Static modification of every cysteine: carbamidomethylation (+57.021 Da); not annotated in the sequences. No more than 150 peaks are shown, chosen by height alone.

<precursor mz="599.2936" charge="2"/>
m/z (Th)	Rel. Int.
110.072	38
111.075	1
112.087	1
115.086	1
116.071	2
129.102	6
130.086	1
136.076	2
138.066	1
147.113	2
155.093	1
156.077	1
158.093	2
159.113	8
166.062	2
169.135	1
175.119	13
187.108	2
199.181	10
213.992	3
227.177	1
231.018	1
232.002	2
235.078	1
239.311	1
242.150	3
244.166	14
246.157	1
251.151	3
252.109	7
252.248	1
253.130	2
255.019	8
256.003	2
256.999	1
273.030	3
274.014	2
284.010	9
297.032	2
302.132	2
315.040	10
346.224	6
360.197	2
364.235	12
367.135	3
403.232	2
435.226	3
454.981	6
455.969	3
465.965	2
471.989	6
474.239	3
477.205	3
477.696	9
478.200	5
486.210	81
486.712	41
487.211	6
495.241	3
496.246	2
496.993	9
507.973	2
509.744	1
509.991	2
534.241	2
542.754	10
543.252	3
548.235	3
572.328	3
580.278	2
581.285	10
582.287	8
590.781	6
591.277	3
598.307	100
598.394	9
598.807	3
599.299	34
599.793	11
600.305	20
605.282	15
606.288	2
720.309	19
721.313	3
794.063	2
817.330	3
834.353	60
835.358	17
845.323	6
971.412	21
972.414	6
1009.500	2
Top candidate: LLHNDMNNAR
Estimated probability: 0.99
Modifications: none; Calculated mass: 1196.5720 Da; Error: +0.5 ppm; Intensity explained: 54%; Backbone bonds with an ion: 9 of 9; Protein: COP9 signalosome complex subunit 8 (COPS8, Q99627); Position in protein: 45-54; Species: Homo sapiens
Interpreted peaks:
175.119: y1
246.157: y2
360.197: y3
474.239: y4
605.282: y5
720.309: y6
834.353: y7
971.412: y8
486.210: y8 2+
542.754: y9 2+
227.177: b2
364.235: b3
158.093: y1-NH3
817.330: y7-NH3
477.205: y8-H2O 2+
477.696: y8-NH3 2+
534.241: y9-NH3 2+
346.224: b3-H2O
199.181: a2
590.781: parent-NH3 2+
251.151: int. LH
252.109: int. HN
367.135: int. HND
110.072: immonium H
112.087: immonium R-NH3
111.075: immonium H isotope
478.200: y8-NH3 2+ isotope
486.712: y8 2+ isotope
487.211: y8 2+ 2nd isotope
543.252: y9 2+ isotope
591.277: parent-NH3 2+ isotope
606.288: y5 isotope
721.313: y6 isotope
835.358: y7 isotope
972.414: y8 isotope

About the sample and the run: Sample origin: Homo sapiens. The spectra were recorded with HCD fragmentation.